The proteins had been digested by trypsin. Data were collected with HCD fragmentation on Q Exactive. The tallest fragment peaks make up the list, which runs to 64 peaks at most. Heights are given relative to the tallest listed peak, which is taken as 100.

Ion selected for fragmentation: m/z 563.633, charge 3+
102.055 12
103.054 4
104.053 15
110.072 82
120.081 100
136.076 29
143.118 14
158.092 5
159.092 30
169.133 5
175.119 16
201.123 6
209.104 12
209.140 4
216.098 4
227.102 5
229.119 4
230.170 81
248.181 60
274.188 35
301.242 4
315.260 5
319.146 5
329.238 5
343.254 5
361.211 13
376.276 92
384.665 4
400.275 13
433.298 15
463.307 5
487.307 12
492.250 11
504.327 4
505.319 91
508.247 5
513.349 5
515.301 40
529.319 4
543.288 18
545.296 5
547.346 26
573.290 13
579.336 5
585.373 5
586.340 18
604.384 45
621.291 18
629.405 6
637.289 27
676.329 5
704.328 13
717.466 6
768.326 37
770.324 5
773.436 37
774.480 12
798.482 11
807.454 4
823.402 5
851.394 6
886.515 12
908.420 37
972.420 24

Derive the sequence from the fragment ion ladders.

Precursor neutral mass is 1687.877 Da (m/z 563.633, charge state 3+).

In the y series, reading runs from the C-terminus and begins at water plus a proton (19.018):
y1 376.276: +357.258 = K(+229.16)
y2 505.319: +129.043 = E
y3 604.384: +99.065 = V
y4 717.466: +113.082 = L/I
Step from the final y ion to the whole peptide (MH+): 971.42 = a stretch that the mass alone does not identify

b series, N-terminal residue first, counted from a proton (1.007):
b1 361.211: +360.204 = M with the terminal +229.16
b2 508.247: +147.036 = M(+15.99)
b3 637.289: +129.042 = E
b4 768.326: +131.037 = M
b6 972.420: +204.094 = a gap that fits F + G (order open)

What the steps support is (tmt)-MM(ox)EM{204.094}LVEK(tmt); they leave the rest open. Read L as L or I.

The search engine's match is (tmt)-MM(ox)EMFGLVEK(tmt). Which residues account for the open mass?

FG accounts for the 204.094 gap (calc. 204.090).
Whole peptide: calculated 1687.875 Da, measured 1687.877.

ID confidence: fairly confident, 85%
Not ruled out: (tmt)-MMEM(ox)FGLVEK(tmt) (doubtful, 15%)
Identified fragments for the leading candidate:
mz,ion
102.06,imm. E
104.05,imm. M
120.08,imm. F
230.17,whole tag
361.21,b1
376.28,y1
487.31,y2-H2O
505.32,y2
508.25,b2
573.29,b3-CH4SO
604.38,y3
637.29,b3
704.33,b4-CH4SO
717.47,y4
768.33,b4
851.39,b5-CH4SO
908.42,b6-CH4SO
972.42,b6